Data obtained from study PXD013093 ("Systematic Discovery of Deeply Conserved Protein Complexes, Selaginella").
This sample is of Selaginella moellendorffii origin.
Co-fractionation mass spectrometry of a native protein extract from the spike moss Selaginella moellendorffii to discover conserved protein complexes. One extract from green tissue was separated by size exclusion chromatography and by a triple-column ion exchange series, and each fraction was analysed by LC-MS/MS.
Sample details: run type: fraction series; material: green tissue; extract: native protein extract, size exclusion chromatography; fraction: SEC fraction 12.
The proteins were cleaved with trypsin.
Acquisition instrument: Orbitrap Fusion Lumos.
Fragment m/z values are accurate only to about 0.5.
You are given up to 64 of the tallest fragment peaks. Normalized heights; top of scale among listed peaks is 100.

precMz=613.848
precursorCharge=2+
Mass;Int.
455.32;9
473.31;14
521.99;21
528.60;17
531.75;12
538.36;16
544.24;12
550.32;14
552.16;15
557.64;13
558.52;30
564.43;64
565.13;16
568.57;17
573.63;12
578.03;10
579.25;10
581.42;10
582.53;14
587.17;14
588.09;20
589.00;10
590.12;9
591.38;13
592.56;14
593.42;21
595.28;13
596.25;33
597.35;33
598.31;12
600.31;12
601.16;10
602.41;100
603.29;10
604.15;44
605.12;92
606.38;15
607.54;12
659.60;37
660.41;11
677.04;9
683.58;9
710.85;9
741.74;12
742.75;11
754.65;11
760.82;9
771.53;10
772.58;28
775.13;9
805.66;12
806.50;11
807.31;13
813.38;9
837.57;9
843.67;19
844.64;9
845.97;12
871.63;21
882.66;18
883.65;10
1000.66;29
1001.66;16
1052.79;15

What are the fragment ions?
* 568.57 = b6
* 605.12 = precursor-H2O++
* 659.60 = y6
* 660.41 = y6 M+1
* 683.58 = b7
* 754.65 = b8 or y7-H2O
* 772.58 = y7
* 843.67 = y8
* 844.64 = y8 M+1
* 882.66 = b9
* 883.65 = b9 M+1
* 1052.79 = b11

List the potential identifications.
AIAQALDAQGIR, probability 99%

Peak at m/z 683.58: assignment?
m/z 683.58 represents b7, namely the first 7 residues (AIAQALD), charge 1+.

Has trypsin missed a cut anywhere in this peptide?
Zero.